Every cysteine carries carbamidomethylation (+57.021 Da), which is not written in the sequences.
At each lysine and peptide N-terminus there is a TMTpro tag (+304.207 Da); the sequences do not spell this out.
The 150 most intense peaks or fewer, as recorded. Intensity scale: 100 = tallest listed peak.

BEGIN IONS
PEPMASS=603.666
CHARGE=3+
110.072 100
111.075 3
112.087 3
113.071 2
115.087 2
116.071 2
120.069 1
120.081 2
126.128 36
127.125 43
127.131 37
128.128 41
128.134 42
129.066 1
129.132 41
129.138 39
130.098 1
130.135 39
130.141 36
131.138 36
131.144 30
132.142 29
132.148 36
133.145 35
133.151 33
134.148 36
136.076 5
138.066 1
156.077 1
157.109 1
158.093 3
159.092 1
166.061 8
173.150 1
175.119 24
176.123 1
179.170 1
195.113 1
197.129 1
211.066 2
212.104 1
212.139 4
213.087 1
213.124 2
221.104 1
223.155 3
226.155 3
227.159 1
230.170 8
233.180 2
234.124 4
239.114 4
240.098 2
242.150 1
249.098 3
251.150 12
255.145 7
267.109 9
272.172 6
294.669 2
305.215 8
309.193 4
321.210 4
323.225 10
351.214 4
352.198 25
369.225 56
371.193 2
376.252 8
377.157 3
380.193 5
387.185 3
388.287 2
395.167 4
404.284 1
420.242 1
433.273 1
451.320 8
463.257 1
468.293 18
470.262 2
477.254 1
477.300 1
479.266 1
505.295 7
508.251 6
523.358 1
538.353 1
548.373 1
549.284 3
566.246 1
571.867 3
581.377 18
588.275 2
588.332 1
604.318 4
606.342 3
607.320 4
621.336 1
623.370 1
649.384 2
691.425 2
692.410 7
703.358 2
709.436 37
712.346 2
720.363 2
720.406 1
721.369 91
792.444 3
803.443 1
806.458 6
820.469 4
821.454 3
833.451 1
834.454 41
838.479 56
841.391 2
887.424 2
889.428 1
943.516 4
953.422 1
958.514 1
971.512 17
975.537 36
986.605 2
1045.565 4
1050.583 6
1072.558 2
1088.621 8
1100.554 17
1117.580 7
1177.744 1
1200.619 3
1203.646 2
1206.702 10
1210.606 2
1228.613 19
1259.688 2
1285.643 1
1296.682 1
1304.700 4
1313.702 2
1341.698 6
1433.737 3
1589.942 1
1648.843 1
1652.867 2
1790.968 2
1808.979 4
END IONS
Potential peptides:
- AETDIHEQLVPPR (0.99)
Formula: C73[13C]7H130N20[15N]2O25; Theoretical neutral mass: 1807.9753 Da; Share of listed intensity explained: 88%; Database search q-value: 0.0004; From protein: Obscurin-like (LOC103049927, A0A9F5IZZ2); Residues whose order the peaks leave open: none
Marked peaks: {"175.12": "y1", "272.17": "y2", "369.23": "y3", "468.29": "y4", "581.38": "y5", "709.44": "y6", "838.48": "y7", "975.54": "y8", "1088.62": "y9", "1203.65": "y10", "1304.70": "y11", "1433.74": "y12", "376.25": "b1", "505.30": "b2", "606.34": "b3", "721.37": "b4", "834.45": "b5", "971.51": "b6", "1100.55": "b7", "1228.61": "b8", "1341.70": "b9", "157.11": "y1-H2O", "158.09": "y1-NH3", "255.15": "y2-NH3", "351.21": "y3-H2O", "352.20": "y3-NH3", "692.41": "y6-NH3", "820.47": "y7-H2O", "821.45": "y7-NH3", "958.51": "y8-NH3", "479.27": "y8-H2O^2", "588.33": "b3-H2O", "703.36": "b4-H2O", "477.25": "b6-H2O^2", "1210.61": "b8-H2O", "477.30": "a2", "806.46": "a5", "943.52": "a6", "1072.56": "a7", "1200.62": "a8", "1313.70": "a9", "1808.98": "precursor", "195.11": "int. PP", "197.13": "int. VP", "223.16": "int. IH-CO", "239.11": "int. HE-CO", "242.15": "int. QL", "249.10": "int. HE-H2O", "251.15": "int. IH", "267.11": "int. HE", "371.19": "int. EQL", "377.16": "int. HEQ-H2O", "380.19": "int. IHE", "395.17": "int. HEQ", "470.26": "int. EQLV", "508.25": "int. IHEQ", "110.07": "imm(H)", "112.09": "imm(R-NH3)", "305.22": "intact tag", "126.13": "reporter ion", "127.13": "reporter ion", "127.13": "reporter ion", "128.13": "reporter ion", "128.13": "reporter ion", "129.13": "reporter ion", "129.14": "reporter ion", "130.14": "reporter ion", "130.14": "reporter ion", "131.14": "reporter ion", "131.14": "reporter ion", "132.14": "reporter ion", "132.15": "reporter ion", "133.15": "reporter ion", "133.15": "reporter ion", "134.15": "reporter ion", "111.08": "imm(H) M+1", "176.12": "y1 M+1"}

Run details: Sample from Python bivittatus. Sample details: material: heart ventricle tissue; mixed: pooled feeding timepoints (TMT multiplex). Enzyme: trypsin. The instrument was Q Exactive HF-X. The peak lists were processed by MaxQuant, which moves fragments of known charge to their 1+ m/z.